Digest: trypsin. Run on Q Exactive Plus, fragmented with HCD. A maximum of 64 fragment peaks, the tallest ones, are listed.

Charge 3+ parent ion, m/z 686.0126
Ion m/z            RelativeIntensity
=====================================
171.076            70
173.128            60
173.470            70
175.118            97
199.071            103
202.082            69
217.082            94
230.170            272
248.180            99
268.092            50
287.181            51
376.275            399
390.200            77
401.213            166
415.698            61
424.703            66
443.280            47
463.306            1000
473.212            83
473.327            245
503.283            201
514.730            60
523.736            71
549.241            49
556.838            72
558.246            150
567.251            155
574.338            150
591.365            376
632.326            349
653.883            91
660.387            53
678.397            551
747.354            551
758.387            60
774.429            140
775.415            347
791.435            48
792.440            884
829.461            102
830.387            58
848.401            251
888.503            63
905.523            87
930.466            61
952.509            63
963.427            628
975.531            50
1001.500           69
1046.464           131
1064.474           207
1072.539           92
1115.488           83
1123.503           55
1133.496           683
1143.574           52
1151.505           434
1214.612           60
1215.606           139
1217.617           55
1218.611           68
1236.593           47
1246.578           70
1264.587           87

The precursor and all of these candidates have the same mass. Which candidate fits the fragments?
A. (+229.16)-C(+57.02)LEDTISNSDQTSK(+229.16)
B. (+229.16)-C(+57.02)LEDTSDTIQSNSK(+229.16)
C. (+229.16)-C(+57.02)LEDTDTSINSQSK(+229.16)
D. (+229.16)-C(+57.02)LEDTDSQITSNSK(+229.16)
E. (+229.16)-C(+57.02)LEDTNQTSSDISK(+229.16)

C, sequence (+229.16)-C(+57.02)LEDTDTSINSQSK(+229.16).

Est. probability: 99%
Annotation: int DT-H2O = 199.071 | int NS = 202.082 | int DT = 217.082 | tag ion = 230.170 | y3-H2O^2 = 287.181 | y1 = 376.275 | b1 = 390.200 | y2 = 463.306 | b2 = 503.283 | y3-NH3 = 574.338 | y3 = 591.365 | b3 = 632.326 | y4-H2O = 660.387 | y4 = 678.397 | b4 = 747.354 | y5-H2O = 774.429 | y5-NH3 = 775.415 | y5 = 792.440 | b5-H2O = 830.387 | b5 = 848.401 | y6-NH3 = 888.503 | y6 = 905.523 | b6 = 963.427 | y7-NH3 = 975.531 | b7-H2O = 1046.464 | b7 = 1064.474 | b8-H2O = 1133.496 | b8 = 1151.505 | a9 = 1236.593 | b9-H2O = 1246.578 | b9 = 1264.587